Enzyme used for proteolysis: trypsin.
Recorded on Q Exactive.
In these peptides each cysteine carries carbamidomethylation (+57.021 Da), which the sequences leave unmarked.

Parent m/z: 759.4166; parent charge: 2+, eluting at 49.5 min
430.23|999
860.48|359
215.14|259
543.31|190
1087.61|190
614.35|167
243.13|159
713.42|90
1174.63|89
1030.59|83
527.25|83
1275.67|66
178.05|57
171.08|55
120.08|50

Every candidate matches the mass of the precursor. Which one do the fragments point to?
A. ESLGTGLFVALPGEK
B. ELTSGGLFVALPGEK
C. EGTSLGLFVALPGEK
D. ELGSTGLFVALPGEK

The answer is B. b and y ions matched in the spectrum: 6 for A, 10 for B, 6 for C and 8 for D.

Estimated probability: 99%
Fragment ions:
430.23 y(4)+
543.31 y(5)+
614.35 y(6)+
713.42 y(7)+
860.48 y(8)+
1030.59 y(10)+
1087.61 y(11)+
1174.63 y(12)+
1275.67 y(13)+
243.13 b(2)+
527.25 b(6)-H2O+
215.14 a(2)+
120.08 immonium F